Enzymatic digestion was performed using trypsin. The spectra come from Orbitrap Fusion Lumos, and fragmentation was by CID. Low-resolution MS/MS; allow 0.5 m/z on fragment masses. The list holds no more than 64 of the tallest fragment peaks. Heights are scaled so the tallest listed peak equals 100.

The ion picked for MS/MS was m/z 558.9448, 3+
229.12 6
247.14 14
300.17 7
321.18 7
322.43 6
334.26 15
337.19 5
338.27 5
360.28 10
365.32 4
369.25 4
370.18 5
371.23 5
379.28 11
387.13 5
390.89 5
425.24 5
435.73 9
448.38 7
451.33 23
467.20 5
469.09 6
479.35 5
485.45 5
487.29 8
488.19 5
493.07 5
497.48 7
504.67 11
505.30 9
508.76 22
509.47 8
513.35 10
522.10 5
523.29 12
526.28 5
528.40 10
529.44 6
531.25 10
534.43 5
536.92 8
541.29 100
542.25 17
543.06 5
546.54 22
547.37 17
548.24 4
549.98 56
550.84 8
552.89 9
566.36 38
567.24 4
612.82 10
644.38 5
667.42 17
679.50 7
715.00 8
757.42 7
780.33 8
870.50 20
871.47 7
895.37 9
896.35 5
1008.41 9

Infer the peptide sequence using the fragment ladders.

The uncharged mass of the precursor at m/z 558.9448 (3+) is 1673.813 Da.

For the y series, read from the C-terminus and start from water plus a proton (19.018):
y1 451.33: +432.31 = K(+304.21)
y2 566.36: +115.03 = D
y3 667.42: +101.06 = T
From: last y ion; to: whole peptide (MH+); difference: 1007.40 = an unresolved gap

b series | from N-terminus | start H+ (1.007):
b2 229.12: +228.11 = a gap (could be D + L/I, or E + V, or M + P, or N + N, in either order)
b3 300.17: +71.05 = A
b4 387.13: +86.96 = S
b(n) 780.33: +393.20 = an unresolved gap
b(n) 895.37: +115.04 = D
b(n) 1008.41: +113.04 = L/I
Last b ion to whole peptide (MH+, less water): 648.40 = an unresolved gap

The steps fix [228.11]AS[393.20]DLTDK[TMTpro], where a mass stands for residues that they leave open. Each L may be isoleucine.

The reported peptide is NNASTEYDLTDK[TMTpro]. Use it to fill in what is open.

NN accounts for the 228.11 gap (calc. 228.086).
TEY accounts for the 393.20 gap (calc. 393.154).
Calculated mass 1673.807 Da; observed 1673.813 Da.

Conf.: firm
Peak annotations:
229.12	b2
300.17	b3
334.26	y3 2+
369.25	b4-H2O
370.18	b4-NH3
387.13	b4
451.33	y1
504.67	b9 2+
566.36	y2
567.24	y2 M+1
612.82	b11 2+
667.42	y3
780.33	b7
895.37	b8
896.35	b8 M+1
1008.41	b9